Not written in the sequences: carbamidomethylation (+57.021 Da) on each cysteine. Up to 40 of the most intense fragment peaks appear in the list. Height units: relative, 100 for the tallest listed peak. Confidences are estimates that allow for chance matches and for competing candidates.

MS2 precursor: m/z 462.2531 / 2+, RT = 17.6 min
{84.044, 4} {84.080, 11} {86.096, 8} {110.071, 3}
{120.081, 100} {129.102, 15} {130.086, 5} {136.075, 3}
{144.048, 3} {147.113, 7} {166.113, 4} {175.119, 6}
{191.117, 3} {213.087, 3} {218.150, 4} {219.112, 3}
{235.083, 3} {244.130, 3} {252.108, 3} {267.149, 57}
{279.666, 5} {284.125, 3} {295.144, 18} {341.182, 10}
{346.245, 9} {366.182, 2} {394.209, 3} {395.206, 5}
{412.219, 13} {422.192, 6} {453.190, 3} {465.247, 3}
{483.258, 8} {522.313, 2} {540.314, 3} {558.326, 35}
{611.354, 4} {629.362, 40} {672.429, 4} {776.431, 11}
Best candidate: FFAPDKAK 99%
Modified residues: none
Calculated mass: 922.4913 Da
Error: +0.4 ppm
Intensity explained: 83%
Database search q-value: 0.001
Protein match: Uncharacterized protein (KIW84_076871, A0A9D5A003)
Organism: Pisum sativum
Neutral mass: 922.492 Da
Order taken from the database: P4-D5
Peak identities:
84.080 → immonium K-NH3
120.081 → immonium F
129.102 → y1-H2O
130.086 → y1-NH3
147.113 → y1
191.117 → int. FA-CO
213.087 → int. PD
218.150 → y2
219.112 → int. FA
244.130 → int. DK
267.149 → a2
279.666 → y5++
284.125 → int. APD
295.144 → b2
341.182 → int. PDK
346.245 → y3
366.182 → b3
412.219 → int. APDK
540.314 → y5-H2O
558.326 → y5
611.354 → y6-H2O
629.362 → y6
776.431 → y7

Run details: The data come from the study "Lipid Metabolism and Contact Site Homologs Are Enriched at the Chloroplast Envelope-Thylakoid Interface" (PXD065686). The analysed material came from Lathyrus oleraceus. Sample details: material: chloroplast membrane fraction; extract: sucrose gradient membrane fraction, in-gel tryptic digest. Digestion protease: trypsin. Mass spectrometer used: Orbitrap Eclipse.